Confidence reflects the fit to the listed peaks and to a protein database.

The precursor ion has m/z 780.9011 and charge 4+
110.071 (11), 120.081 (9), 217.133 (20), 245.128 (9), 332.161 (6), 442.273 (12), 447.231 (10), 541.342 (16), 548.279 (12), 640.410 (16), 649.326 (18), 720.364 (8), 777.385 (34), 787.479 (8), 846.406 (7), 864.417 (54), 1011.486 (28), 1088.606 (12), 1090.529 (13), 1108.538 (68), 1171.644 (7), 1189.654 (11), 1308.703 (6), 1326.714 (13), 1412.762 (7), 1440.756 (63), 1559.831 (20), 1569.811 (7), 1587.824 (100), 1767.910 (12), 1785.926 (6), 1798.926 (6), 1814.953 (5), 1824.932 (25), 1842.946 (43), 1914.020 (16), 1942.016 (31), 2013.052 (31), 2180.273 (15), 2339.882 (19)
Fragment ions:
mz,ion
447.231,y(5)
548.279,y(6)
649.326,y(7)
720.364,y(8)
777.385,y(9)
864.417,y(10)
1011.486,y(11)
1108.538,y(12)
442.273,b(1)
541.342,b(2)
640.410,b(3)
787.479,b(4)
1088.606,b(7)
1189.654,b(8)
1326.714,b(9)
1440.756,b(10)
1587.824,b(11)
1785.926,b(13)
1842.946,b(14)
1942.016,b(15)
2013.052,b(16)
846.406,y(10)-H2O
1090.529,y(12)-H2O
1171.644,b(8)-H2O
1308.703,b(9)-H2O
1569.811,b(11)-H2O
1767.910,b(13)-H2O
1824.932,b(14)-H2O
1412.762,a(10)
1559.831,a(11)
1814.953,a(14)
1914.020,a(15)
217.133,internal FP-CO
245.128,internal FP
332.161,internal PFS
110.071,imm. H
120.081,imm. F
Hits:
#1 (tmtpro)-HVVFTAETHNFPTGVAPFSGATTGTGGR - 0.99
PTMs: a TMTpro tag on the N-terminus
Bonds covered: 20 of 27
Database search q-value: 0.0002
Residues whose order the peaks leave open: T5-E7, P12-T13, G24-R28

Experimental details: The sample analysed here came from Rattus norvegicus. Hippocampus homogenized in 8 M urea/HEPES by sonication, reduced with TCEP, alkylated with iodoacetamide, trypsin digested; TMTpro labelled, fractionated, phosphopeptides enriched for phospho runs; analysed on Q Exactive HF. The sample: material: hippocampus; time: aged (70 weeks old at start); tmt mix: ethanol gavage and water gavage rats; fraction: 8. Proteins were subjected to digestion with trypsin. Recorded on Q Exactive HF.